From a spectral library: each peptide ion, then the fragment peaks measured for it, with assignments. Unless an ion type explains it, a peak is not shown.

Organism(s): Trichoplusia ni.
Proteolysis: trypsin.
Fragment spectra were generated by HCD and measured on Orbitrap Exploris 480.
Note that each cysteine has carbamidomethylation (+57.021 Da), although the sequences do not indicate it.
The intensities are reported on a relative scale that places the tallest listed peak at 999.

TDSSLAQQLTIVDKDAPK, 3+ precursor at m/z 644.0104
{129.103, 970} y1-H2O,{147.114, 424} y1,{189.088, 540} a2,{199.073, 326} b2-H2O,{217.083, 999} b2,{244.167, 643} y2,{315.205, 234} y3,{558.329, 239} y5
{669.876, 318} y12-NH3++,{673.352, 408} y6,{772.425, 407} y7,{885.509, 405} y8,{986.560, 696} y9,{1099.643, 487} y10,{1227.702, 339} y11
Confidence in the match: almost certain, 99%

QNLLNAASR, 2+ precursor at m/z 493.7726
{158.094, 63} y1-NH3,{175.120, 178} y1,{186.089, 39} NA internal,{200.140, 38} NL-CO internal,{225.100, 299} b2-H2O,{226.083, 167} b2-NH3,{228.136, 57} NL internal,{243.110, 217} b2
{245.127, 52} y2-NH3,{257.127, 32} NAA internal,{262.153, 84} y2,{299.173, 25} LNA internal,{316.165, 23} y3-NH3,{333.190, 138} y3,{338.185, 101} b3-H2O,{339.168, 238} b3-NH3
{356.196, 87} b3,{404.228, 288} y4,{451.270, 33} b4-H2O,{452.254, 33} b4-NH3,{484.770, 548} precursor-H2O++,{500.262, 33} y5-H2O,{501.244, 178} y5-NH3,{518.271, 999} y5
{614.327, 105} y6-NH3,{631.357, 725} y6,{726.433, 24} y7-H2O,{727.419, 29} y7-NH3,{744.442, 475} y7,{858.486, 159} y8
Confidence in the match: almost certain, 99%

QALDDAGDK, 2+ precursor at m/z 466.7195
{129.103, 629} y1-H2O,{130.087, 669} y1-NH3,{147.114, 999} y1,{172.110, 86} a2,{182.094, 114} b2-H2O,{200.103, 45} b2,{262.141, 70} y2,{319.164, 75} y3
{390.200, 195} y4,{410.206, 47} b4-H2O,{457.717, 292} precursor-H2O++,{505.227, 140} y5,{525.234, 73} b5-H2O,{602.247, 64} y6-H2O,{620.257, 291} y6,{733.342, 201} y7
{768.315, 55} b8-H2O
Confidence in the match: almost certain, 99%